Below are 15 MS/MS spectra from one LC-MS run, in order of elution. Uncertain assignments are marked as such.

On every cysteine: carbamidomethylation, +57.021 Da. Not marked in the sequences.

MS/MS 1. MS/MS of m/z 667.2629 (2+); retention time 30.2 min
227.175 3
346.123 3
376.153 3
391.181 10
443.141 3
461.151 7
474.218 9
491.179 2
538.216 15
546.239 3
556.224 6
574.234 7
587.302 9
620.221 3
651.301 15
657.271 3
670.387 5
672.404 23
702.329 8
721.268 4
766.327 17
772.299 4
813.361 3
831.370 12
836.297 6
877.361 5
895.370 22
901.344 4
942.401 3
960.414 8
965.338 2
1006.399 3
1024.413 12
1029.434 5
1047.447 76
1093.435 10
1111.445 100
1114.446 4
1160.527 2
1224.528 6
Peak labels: 766.327 [y6], 877.361 [y7-H2O], 895.370 [y7]
Putative peptide: EHDGEMTEEEK (0.60)
Measured neutral mass: 1332.511 Da

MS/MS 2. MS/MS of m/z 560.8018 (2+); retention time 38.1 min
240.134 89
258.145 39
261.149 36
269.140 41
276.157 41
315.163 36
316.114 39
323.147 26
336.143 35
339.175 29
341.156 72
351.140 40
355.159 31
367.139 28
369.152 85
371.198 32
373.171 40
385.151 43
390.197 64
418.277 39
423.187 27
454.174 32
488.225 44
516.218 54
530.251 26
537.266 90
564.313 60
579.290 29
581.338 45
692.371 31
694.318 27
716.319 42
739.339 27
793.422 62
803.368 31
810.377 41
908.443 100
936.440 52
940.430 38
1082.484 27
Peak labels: 579.290 [y4], 692.371 [y5], 793.422 [y6], 908.443 [y7]
Putative peptide: VLDTIEQFR (0.90)
Error: -3.0 ppm; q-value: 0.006; Measured neutral mass: 1119.589 Da

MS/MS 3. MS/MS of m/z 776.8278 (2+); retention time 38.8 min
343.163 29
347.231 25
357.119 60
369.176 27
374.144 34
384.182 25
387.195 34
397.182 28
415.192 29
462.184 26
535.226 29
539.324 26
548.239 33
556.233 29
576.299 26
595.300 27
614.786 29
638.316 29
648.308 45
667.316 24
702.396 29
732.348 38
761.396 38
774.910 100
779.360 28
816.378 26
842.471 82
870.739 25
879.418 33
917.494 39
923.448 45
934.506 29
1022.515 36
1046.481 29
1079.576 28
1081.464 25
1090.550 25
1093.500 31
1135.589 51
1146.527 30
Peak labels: -
Putative peptide: unassigned
Measured neutral mass: 1551.641 Da

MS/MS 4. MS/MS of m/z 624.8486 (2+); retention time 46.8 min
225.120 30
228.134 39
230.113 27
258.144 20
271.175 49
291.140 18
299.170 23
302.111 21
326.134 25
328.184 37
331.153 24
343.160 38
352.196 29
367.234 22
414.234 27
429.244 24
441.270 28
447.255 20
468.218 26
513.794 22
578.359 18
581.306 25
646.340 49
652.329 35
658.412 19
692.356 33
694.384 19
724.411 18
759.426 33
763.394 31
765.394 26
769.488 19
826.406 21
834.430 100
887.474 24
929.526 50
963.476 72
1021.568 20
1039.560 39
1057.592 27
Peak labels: -
Putative peptide: no peptide assigned
Measured neutral mass: 1247.683 Da

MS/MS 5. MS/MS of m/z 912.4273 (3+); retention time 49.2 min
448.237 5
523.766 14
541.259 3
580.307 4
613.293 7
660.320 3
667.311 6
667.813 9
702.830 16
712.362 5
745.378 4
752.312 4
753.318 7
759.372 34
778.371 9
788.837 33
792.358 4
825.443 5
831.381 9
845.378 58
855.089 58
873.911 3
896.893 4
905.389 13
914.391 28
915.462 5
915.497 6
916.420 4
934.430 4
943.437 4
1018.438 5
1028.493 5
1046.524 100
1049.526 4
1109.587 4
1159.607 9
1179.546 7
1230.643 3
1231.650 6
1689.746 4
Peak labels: -
Putative peptide: no reliable match
Measured neutral mass: 2734.260 Da

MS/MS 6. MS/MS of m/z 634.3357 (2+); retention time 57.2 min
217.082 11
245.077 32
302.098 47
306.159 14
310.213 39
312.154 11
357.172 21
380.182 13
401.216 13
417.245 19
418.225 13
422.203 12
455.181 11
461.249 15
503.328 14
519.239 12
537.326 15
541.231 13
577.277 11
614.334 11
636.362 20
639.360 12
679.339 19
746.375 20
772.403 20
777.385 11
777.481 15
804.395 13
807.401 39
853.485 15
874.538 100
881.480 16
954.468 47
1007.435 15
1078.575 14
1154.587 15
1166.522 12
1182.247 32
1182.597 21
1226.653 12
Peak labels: 417.245 [y3], 679.339 [y5], 807.401 [y6], 954.468 [y7], 1154.587 [y9]
Putative peptide: ISIFQFDIER (0.90)
Error: -3.1 ppm; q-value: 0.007; Measured neutral mass: 1266.657 Da

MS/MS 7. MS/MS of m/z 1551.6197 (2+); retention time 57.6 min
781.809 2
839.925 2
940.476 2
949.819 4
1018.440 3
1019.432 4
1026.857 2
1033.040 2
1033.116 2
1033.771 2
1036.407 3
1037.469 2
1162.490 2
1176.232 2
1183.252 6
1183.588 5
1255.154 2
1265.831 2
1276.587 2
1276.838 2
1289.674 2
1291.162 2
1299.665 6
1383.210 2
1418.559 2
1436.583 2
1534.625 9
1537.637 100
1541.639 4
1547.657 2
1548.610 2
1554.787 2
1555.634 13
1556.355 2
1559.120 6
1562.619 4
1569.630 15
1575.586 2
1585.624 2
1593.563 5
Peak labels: -
Putative peptide: no peptide assigned
Measured neutral mass: 3101.225 Da

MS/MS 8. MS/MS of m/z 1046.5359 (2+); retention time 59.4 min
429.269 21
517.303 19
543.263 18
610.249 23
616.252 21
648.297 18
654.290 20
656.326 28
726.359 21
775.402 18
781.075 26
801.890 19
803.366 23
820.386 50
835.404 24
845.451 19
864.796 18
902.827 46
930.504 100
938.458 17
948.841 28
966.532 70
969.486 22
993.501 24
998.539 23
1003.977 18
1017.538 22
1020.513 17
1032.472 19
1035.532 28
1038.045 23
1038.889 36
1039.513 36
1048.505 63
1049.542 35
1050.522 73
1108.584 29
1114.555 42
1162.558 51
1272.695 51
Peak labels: -
Putative peptide: none found
Measured neutral mass: 2091.057 Da

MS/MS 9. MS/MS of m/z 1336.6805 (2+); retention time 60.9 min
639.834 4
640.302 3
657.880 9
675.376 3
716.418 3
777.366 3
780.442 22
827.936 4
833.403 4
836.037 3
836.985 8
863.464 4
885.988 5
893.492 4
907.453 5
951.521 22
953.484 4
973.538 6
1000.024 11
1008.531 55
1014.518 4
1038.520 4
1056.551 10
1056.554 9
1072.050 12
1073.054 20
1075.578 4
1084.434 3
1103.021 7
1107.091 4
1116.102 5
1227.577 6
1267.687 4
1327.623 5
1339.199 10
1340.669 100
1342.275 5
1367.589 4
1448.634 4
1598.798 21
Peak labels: 973.538 [b10], 1056.554 [b11-H2O], 1598.798 [y15]
Putative peptide: VTAATLSELSTPPELLENAGSLSDTR (0.30); alternatively VTAATISELSTPPELLENAGSLSDTR (0.30)
Measured neutral mass: 2671.346 Da

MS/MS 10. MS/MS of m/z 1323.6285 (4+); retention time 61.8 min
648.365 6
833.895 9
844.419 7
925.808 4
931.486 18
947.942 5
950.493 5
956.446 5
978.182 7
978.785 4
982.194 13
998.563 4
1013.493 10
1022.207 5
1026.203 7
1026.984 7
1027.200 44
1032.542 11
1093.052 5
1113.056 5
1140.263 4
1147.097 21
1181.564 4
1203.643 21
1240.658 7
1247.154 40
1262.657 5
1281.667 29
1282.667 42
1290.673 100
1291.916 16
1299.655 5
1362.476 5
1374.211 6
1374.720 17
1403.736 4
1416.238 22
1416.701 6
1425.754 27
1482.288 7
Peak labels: -
Putative peptide: no reliable match
Measured neutral mass: 5290.485 Da

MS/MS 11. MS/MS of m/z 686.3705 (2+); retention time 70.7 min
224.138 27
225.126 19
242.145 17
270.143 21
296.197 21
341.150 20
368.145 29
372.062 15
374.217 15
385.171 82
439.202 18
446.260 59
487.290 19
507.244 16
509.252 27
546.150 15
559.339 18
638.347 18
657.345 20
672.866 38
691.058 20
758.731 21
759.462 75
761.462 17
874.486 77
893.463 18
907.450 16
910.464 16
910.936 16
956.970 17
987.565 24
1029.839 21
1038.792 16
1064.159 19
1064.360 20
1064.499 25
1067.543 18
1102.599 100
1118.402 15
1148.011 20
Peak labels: 385.171 [b4], 874.486 [y8], 987.565 [y9]
Putative peptide: ASPEIGEDISLIK (0.60)
Measured neutral mass: 1370.726 Da

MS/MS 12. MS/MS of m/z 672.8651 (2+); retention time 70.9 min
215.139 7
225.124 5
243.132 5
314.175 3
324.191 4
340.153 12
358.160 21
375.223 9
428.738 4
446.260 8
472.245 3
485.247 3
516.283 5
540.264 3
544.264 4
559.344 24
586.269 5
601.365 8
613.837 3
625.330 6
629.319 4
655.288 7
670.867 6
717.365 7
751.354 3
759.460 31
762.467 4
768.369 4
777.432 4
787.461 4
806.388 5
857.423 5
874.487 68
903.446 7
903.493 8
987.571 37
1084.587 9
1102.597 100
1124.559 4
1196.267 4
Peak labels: 215.139 [a2], 225.124 [b2-H2O], 243.132 [b2], 340.153 [b3-H2O], 358.160 [b3], 857.423 [b8], 987.571 [y9], 1084.587 [y10-H2O], 1102.597 [y10]
Putative peptide: EIDTDGILELVK (0.45)
Measured neutral mass: 1343.716 Da

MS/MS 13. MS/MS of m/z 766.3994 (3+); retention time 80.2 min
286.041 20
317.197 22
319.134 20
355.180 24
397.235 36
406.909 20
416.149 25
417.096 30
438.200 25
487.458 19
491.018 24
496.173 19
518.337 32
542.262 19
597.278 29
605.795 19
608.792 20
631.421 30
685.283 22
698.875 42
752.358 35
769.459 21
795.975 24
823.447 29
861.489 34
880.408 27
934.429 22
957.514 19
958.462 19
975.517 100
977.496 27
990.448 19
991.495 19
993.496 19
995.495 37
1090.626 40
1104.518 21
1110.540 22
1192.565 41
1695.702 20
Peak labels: -
Putative peptide: not identified
Measured neutral mass: 2296.176 Da

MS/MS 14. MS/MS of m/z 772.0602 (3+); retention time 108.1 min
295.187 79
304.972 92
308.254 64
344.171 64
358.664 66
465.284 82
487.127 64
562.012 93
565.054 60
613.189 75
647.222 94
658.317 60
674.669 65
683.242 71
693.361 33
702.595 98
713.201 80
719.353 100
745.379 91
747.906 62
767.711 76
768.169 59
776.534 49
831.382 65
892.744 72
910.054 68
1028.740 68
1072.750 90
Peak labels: -
Putative peptide: unassigned
Measured neutral mass: 2313.159 Da

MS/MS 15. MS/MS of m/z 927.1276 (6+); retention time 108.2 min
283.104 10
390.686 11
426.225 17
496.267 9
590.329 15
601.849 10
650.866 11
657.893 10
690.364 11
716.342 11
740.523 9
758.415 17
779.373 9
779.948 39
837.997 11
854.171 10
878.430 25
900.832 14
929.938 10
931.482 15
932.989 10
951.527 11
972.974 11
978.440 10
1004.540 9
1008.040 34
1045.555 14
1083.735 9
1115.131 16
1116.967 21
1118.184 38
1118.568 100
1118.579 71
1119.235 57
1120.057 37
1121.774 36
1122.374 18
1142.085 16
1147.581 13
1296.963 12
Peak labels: -
Putative peptide: no reliable match
Measured neutral mass: 5556.722 Da

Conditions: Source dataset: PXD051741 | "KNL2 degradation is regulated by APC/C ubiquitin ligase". Sample organism: Arabidopsis thaliana. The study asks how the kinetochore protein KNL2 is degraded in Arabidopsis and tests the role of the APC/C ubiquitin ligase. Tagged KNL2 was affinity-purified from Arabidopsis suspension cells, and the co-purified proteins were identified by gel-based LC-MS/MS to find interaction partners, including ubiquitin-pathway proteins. Sample details: extract: IgG bead affinity purification, in-gel tryptic digest. Digestion of the proteins employed trypsin. Spectrometer: maXis.